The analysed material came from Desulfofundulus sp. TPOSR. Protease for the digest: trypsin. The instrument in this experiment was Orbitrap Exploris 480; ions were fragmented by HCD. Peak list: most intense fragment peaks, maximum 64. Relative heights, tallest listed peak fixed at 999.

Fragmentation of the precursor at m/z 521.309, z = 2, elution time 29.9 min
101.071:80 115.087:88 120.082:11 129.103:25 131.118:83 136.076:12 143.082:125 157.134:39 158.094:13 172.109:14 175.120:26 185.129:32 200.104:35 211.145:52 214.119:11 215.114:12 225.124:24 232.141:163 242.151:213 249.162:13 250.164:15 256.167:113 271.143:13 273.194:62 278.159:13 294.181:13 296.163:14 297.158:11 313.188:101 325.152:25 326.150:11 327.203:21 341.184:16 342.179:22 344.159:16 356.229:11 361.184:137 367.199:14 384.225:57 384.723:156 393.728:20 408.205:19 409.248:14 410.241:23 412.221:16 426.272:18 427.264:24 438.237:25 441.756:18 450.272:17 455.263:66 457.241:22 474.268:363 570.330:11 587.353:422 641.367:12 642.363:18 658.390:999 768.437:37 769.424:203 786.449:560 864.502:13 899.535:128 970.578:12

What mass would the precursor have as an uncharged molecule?
1040.603 Da, from (m/z − 1.00728) × 2.

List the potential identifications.
* AALQAILEGR, 99%

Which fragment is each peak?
[(175.12, "y1+ +R"), (232.14, "y2+ +G"), (361.18, "y3+ +E"), (474.27, "y4+ +L"), (587.35, "y5+ +I"), (294.18, "y5++"), (658.39, "y6+ +A"), (786.45, "y7+ +Q"), (393.73, "y7++"), (899.54, "y8+ +L"), (450.27, "y8++"), (970.58, "y9+ +A"), (143.08, "b2+ +AA"), (256.17, "b3+ +L"), (384.23, "b4+ +Q"), (455.26, "b5+ +A"), (158.09, "y1-NH3+"), (215.11, "y2-NH3+"), (344.16, "y3-NH3+"), (457.24, "y4-NH3+"), (570.33, "y5-NH3+"), (641.37, "y6-NH3+"), (768.44, "y7-H2O+"), (769.42, "y7-NH3+"), (384.72, "y7-H2O++"), (441.76, "y8-NH3++"), (367.20, "b4-NH3+"), (438.24, "b5-NH3+"), (115.09, "a2+"), (356.23, "a4+"), (427.26, "a5+"), (157.13, "int(AL-CO)"), (172.11, "int(QA-CO)"), (185.13, "int(AL)"), (200.10, "int(QA)"), (242.15, "int(LQ)"), (313.19, "int(ALQ)"), (426.27, "int(LQAI)"), (101.07, "immonium Q")]

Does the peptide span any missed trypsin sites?
The peptide contains none.

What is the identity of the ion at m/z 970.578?
The peak at m/z 970.578 is y9+: the last 9 residues (ALQAILEGR), charge 1+.

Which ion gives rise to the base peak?
The peak at m/z 658.390 comes from y6+, that is, the last 6 residues (AILEGR), charge 1+.

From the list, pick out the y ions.
y1, y2, y3, y4, y5, y6, y7, y8 and y9.